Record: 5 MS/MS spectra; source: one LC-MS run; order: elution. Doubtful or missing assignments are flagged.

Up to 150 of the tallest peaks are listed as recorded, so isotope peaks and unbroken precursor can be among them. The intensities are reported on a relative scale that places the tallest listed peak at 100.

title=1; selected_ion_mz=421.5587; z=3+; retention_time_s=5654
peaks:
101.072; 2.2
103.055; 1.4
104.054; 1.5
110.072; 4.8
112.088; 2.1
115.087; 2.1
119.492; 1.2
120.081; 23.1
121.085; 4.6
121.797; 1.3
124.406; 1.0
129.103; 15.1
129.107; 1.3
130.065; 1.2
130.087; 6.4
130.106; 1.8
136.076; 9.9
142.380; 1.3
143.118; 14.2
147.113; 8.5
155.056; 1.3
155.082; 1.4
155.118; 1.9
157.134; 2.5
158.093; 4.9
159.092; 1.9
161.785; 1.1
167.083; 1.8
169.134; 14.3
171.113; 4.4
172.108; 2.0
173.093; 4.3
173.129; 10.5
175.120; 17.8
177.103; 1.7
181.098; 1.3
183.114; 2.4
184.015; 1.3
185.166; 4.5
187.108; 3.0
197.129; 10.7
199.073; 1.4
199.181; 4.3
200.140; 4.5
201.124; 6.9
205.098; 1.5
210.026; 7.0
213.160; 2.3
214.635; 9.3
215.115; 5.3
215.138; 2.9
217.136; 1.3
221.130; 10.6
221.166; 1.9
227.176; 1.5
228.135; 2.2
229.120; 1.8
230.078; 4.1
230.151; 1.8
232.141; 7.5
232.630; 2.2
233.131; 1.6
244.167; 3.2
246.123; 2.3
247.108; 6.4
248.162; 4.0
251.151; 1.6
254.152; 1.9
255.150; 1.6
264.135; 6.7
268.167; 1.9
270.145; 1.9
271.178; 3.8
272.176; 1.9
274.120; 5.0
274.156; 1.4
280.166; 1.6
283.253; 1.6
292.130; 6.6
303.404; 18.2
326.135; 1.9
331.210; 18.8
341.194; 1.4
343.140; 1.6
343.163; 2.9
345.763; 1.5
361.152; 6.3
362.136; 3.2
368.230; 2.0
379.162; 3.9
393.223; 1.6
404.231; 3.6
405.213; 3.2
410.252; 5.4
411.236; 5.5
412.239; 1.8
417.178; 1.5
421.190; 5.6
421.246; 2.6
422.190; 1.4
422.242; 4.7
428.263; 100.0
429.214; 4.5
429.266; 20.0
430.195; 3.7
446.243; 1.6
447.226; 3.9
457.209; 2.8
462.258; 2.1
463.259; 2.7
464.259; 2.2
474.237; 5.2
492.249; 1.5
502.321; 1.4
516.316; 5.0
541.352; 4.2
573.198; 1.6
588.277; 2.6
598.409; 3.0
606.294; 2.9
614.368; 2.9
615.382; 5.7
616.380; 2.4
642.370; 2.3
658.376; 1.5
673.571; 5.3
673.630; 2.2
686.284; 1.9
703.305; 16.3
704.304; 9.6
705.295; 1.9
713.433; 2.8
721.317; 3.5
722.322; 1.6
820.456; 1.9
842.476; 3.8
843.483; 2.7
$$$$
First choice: QYSINDLPVGR at M+1 [0.99]
Residues whose order the peaks leave open: Q1-Y2
Annotation:
101.072: a1
112.088: imm(R-17)
136.076: imm(Y)
158.093: y1-17
169.134: internal PV-28
173.129: internal SI-28
175.120: y1
183.114: internal SI-18
197.129: internal PV
200.140: internal IN-28
201.124: internal SI
214.635: y4(2+)
215.115: y2-17
215.138: y4(2+) M+1
228.135: internal IN
229.120: internal DL
230.078: internal ND
232.141: y2
254.152: internal PVG
264.135: a2
271.178: y5(2+)
274.120: b2-18
292.130: b2
331.210: y3
343.163: internal IND
361.152: b3-18
362.136: b3-17
379.162: b3
410.252: y4-18
411.236: y4-17
412.239: y4-17 M+1
428.263: y4
429.266: y4 M+1
430.195: internal SIND
474.237: b4-18
492.249: b4
541.352: y5
588.277: b5-18
606.294: b5
703.305: b6-18
704.304: b6-18 M+1
721.317: b6
722.322: b6 M+1

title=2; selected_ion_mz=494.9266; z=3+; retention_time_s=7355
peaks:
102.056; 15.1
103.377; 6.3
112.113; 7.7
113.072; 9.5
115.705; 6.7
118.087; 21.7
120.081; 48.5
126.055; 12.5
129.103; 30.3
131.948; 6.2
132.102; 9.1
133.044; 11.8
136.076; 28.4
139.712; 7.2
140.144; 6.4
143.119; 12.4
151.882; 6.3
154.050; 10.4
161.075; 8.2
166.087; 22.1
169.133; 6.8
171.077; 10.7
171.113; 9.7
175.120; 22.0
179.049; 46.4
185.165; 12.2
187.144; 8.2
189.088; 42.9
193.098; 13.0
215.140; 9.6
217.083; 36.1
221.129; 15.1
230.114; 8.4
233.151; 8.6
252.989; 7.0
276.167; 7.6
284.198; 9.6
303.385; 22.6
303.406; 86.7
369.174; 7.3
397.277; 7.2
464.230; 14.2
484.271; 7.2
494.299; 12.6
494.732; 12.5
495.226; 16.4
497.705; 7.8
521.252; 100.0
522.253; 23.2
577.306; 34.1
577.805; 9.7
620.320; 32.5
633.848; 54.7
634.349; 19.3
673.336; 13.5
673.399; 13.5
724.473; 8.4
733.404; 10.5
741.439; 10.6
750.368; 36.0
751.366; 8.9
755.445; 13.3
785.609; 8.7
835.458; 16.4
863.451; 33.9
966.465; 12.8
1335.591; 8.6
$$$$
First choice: SEIGEVLLVGGMTR plus a sodium ion in place of a proton (+21.982 Da), site not determined [0.90]
Annotation:
102.056: imm(E)
175.120: y1
189.088: a2
217.083: b2
276.167: y2
369.174: b4-18
464.230: y4
521.252: y5
522.253: y5 M+1
577.306: y11(2+)
577.805: y11(2+) M+1
620.320: y6
633.848: y12(2+)
634.349: y12(2+) M+1
733.404: y7
750.368: b7
751.366: b7 M+1
835.458: a8
863.451: b8

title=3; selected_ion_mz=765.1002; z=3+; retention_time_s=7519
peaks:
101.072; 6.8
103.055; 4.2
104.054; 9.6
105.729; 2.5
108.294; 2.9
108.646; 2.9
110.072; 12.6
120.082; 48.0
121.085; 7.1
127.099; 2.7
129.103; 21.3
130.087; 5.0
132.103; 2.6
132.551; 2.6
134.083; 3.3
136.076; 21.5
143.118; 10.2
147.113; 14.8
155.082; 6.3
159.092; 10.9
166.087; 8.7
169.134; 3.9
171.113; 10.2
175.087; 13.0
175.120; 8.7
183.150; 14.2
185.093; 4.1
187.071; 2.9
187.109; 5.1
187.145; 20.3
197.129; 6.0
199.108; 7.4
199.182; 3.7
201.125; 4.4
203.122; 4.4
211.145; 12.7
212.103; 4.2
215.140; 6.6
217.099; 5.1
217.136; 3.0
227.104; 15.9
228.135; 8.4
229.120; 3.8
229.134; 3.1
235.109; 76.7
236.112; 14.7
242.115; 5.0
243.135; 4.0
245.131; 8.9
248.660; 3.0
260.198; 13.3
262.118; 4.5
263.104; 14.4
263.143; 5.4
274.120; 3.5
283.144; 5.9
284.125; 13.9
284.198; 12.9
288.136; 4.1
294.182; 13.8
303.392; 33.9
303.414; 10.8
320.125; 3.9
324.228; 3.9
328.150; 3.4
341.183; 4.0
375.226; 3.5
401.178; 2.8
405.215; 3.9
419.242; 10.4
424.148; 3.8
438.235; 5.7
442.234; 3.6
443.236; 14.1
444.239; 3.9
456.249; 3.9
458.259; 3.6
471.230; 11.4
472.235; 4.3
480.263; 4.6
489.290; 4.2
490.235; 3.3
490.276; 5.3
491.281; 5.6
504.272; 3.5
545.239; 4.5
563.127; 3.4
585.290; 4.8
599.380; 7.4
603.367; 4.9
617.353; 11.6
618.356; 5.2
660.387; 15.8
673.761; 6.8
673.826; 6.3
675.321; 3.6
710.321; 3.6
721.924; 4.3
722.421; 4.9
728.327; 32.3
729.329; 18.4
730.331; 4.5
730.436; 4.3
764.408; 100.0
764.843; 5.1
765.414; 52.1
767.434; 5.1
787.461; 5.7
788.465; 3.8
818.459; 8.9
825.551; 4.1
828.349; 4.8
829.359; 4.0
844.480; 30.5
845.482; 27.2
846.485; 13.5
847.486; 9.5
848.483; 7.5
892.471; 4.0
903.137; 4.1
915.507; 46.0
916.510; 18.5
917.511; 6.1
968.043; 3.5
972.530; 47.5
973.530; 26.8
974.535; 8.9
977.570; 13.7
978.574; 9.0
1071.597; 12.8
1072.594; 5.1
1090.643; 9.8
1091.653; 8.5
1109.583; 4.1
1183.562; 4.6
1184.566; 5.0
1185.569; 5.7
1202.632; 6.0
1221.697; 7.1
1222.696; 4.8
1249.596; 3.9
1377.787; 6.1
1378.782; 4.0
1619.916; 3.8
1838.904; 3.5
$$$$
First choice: LPTKPETPIIMVGPGTGLAPFR at M+1 [0.99]
Residues whose order the peaks leave open: L1-P2, T3-T7, P8-I9, G15-T16, P20-F21
Annotation:
104.054: imm(M)
120.082: imm(F)
121.085: imm(F) M+1
175.120: y1
183.150: a2
211.145: b2
212.103: internal GPG
284.198: a3
294.182: b3-18
324.228: internal PII
328.150: internal PET
419.242: y3
456.249: internal TKPE
458.259: y9(2+)
489.290: b9(2+)
490.276: y4
603.367: y5
660.387: y6
767.434: b7
818.459: y8
915.507: y9
916.510: y9 M+1
917.511: y9 M+2
972.530: y10
973.530: y10 M+1
974.535: y10 M+2
977.570: b9
978.574: b9 M+1
1071.597: y11
1072.594: y11 M+1
1090.643: b10
1091.653: b10 M+1
1202.632: y12
1221.697: b11
1222.696: b11 M+1
1377.787: b13
1378.782: b13 M+1

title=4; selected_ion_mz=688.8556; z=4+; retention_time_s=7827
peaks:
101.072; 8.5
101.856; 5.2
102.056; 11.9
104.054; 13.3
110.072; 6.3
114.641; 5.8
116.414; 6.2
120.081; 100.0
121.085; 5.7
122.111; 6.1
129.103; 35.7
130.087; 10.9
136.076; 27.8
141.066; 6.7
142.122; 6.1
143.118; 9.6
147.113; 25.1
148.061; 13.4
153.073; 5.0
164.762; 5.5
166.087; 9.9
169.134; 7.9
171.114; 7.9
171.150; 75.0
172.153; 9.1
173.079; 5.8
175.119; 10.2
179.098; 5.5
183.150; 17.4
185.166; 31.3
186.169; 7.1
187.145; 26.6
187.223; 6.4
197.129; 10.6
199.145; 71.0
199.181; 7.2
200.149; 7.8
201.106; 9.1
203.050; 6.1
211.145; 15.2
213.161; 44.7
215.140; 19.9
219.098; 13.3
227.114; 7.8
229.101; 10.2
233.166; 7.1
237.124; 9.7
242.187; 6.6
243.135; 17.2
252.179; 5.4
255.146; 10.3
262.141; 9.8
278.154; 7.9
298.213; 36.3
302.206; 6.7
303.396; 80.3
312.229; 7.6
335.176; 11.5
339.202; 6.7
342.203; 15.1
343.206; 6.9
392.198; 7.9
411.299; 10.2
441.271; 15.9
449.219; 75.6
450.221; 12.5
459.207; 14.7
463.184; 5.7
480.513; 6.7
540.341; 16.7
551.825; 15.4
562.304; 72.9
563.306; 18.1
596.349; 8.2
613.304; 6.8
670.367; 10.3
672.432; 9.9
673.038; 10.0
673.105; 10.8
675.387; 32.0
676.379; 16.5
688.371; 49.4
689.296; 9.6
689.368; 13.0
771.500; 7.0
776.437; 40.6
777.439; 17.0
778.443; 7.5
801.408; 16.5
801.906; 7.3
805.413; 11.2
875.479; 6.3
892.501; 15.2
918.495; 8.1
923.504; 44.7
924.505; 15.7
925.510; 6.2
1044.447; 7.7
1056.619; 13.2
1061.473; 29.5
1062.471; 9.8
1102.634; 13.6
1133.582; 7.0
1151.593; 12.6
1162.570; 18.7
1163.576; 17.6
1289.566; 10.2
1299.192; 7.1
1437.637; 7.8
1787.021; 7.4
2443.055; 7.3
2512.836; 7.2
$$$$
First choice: VVVLEPEDKHYYQPMFTLIGGGMK at M+1 [0.90]; else VVVLEPEDKHYYQ[Deamidated]PMFTLIGGGMK [0.10]
Deamidation and a 13C precursor both add about 1 Da.
Residues whose order the peaks leave open: P6-Q13, P14-M15
Annotation (first sequence):
101.072: imm(Q)
102.056: imm(E)
104.054: imm(M)
110.072: imm(H)
120.081: imm(F)
121.085: imm(F) M+1
129.103: y1-18
130.087: y1-17
136.076: imm(Y)
143.118: internal IG-28
147.113: y1
171.114: internal IG
171.150: a2
172.153: a2 M+1
185.166: internal VL-28
186.169: internal VL-28 M+1
187.145: internal TL-28
197.129: internal TL-18
199.145: b2
200.149: b2 M+1
201.106: internal PM-28
213.161: internal VL
215.140: internal TL
229.101: internal PM
243.135: internal LE
278.154: y2
298.213: b3
312.229: internal VVL
335.176: y3
342.203: internal VLE
343.206: internal VLE M+1
392.198: y4
411.299: b4
441.271: internal VVLE
449.219: y5
450.221: y5 M+1
540.341: b5
562.304: y6
563.306: y6 M+1
675.387: y7
776.437: y8
777.439: y8 M+1
778.443: y8 M+2
923.504: y9
924.505: y9 M+1
925.510: y9 M+2
1133.582: y11-18
1151.593: y11

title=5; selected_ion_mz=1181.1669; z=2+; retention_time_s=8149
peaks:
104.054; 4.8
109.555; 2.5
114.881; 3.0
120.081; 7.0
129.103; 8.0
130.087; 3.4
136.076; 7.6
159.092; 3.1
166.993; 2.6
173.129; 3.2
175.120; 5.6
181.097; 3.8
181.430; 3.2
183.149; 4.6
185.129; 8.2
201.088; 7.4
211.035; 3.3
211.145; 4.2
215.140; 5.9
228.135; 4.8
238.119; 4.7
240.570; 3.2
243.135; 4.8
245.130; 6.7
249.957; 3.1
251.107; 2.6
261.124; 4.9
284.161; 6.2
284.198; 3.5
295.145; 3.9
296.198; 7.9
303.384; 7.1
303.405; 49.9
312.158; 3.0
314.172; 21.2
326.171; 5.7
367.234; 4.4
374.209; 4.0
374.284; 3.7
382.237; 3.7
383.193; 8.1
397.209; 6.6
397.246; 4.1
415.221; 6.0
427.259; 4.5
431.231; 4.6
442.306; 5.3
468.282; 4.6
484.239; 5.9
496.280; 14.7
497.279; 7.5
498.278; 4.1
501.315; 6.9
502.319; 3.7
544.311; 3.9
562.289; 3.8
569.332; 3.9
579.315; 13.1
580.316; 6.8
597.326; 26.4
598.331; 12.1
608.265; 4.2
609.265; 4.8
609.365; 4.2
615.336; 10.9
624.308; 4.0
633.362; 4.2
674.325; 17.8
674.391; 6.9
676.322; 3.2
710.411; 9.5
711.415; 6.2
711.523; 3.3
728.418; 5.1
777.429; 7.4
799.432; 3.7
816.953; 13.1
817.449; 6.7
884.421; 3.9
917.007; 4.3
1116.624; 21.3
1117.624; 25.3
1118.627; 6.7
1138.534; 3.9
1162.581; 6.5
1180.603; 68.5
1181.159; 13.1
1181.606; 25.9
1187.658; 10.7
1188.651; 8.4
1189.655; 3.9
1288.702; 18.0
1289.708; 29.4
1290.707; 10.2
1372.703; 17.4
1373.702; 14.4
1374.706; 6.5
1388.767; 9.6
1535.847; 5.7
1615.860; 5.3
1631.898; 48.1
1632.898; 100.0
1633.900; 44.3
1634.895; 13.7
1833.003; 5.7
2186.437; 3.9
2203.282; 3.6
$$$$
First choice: IAELTSLPFVTAPN[Deamidated]KFEALAAR at M+1 [0.70]; else IAELTSLPFVTAPNKFEALAAR at M+2 [0.20]
Deamidation and a 13C precursor both add about 1 Da.
Annotation (first sequence):
120.081: imm(F)
175.120: y1
185.129: b2
314.172: b3
415.221: internal AELT
427.259: b4
501.315: y5
502.319: y5 M+1
597.326: b6-18
598.331: b6-18 M+1
615.336: b6
710.411: b7-18
711.415: b7-18 M+1
728.418: b7
777.429: y7
816.953: y15(2+)
817.449: y15(2+) M+1
917.007: y17(2+)
1117.624: y10
1118.627: y10 M+1
1289.708: y12
1290.707: y12 M+1
1388.767: y13
1535.847: y14
1615.860: y15-17
1632.898: y15
1633.900: y15 M+1
1634.895: y15 M+2
1833.003: y17

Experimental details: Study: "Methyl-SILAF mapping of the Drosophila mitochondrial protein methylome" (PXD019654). Taxonomy: Drosophila melanogaster. Cleaved with trypsin. Precursors were fragmented using HCD.